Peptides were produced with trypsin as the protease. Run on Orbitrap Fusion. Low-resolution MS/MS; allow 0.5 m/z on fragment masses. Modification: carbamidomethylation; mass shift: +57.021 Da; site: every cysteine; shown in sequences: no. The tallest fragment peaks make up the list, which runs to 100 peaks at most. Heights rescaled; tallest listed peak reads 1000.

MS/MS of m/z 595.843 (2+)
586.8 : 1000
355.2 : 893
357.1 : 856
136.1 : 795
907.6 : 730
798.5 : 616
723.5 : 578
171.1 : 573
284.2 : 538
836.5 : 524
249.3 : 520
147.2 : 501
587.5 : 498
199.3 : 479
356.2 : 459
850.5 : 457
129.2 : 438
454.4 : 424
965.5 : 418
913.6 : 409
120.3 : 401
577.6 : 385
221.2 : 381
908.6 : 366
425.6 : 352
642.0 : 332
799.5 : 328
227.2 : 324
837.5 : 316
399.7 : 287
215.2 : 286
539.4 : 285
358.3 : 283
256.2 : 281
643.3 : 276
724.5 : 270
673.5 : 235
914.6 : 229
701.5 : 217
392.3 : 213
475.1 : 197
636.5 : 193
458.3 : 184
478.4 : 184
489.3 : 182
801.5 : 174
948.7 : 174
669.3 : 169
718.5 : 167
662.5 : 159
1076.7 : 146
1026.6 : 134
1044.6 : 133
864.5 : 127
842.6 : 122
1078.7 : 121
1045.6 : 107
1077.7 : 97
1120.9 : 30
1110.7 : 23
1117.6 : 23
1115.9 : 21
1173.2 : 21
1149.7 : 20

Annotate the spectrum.
147.2 = y1, 636.5 = y5, 723.5 = y6, 836.5 = y7, 907.6 = y8, 454.4 = y8++, 1077.7 = y10, 539.4 = y10++, 171.1 = b2, 284.2 = b3, 355.2 = b4, 798.5 = b8, 1044.6 = b10, 129.2 = y1-H2O, 1026.6 = b10-H2O, 256.2 = a3, 586.8 = parent-H2O++, 120.3 = immonium F, 724.5 = y6 isotope, 799.5 = b8 isotope, 837.5 = y7 isotope, 908.6 = y8 isotope, 1045.6 = b10 isotope

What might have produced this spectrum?
[Acetyl]-AGIALSDKFVK 0.85

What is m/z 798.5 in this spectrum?
For m/z 798.5, the assignment is b8: the first 8 residues (AGIALSDK), charge 1+.

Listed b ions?
b2, b3, b4, b8 and b10.

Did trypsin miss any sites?
Missed cleavage count: 1; located after K8.

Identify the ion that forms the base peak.
What appears at m/z 586.8 is parent-H2O++, namely the whole peptide after loss of water.